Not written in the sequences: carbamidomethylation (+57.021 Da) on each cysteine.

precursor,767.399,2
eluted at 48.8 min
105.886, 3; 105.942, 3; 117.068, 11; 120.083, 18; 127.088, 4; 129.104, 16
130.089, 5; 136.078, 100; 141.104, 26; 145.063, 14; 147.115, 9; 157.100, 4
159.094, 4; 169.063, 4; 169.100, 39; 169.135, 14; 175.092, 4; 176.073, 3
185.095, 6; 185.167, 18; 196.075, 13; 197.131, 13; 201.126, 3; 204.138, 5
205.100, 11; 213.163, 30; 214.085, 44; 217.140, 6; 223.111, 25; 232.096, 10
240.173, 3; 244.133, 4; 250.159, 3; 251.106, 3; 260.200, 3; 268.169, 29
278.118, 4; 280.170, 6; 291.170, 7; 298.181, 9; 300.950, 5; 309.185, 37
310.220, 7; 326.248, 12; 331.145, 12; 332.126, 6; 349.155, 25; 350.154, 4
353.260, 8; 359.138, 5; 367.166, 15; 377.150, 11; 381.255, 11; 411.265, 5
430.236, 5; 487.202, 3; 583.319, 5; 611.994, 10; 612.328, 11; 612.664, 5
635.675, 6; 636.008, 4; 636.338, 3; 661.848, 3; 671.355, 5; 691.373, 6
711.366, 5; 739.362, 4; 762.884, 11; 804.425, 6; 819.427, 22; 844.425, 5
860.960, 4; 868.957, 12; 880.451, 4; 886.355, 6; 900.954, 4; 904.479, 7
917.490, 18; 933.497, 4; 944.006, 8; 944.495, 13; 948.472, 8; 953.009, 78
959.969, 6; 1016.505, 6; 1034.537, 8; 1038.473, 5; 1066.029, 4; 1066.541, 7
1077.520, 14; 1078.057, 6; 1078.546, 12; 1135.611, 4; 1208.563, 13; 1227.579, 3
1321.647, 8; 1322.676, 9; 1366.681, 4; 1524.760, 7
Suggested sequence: VLLMEEQTDALSGK (0.90)
Modifications: none; Chemical formula: C65H112N16O24S; Monoisotopic mass: 1532.7756 Da; Share of listed intensity explained: 17%; Bonds covered: 10 of 13; Protein: Large ribosomal subunit protein bL25 (rplY, A0AAW9JXA6); Species: Carnobacterium maltaromaticum; Order not fixed by the main ion series: V1-L2, D9-L11
Peak assignments: y1-H2O at 129.104, y1-NH3 at 130.089, y1 at 147.115, a2 at 185.167, y2 at 204.138, b2 at 213.163, y3 at 291.170, b3 at 326.248, y7 at 691.373, y8 at 819.427, b8 at 944.495, y9 at 948.472, y10 at 1077.520, y11 at 1208.563, y12 at 1321.647

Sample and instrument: Sample details: material: bacterial cells; medium: meat simulation medium; time: exponential growth phase. Protease for the digest: trypsin. The fragmentation method was HCD, and the measurements were made on Q Exactive HF-X.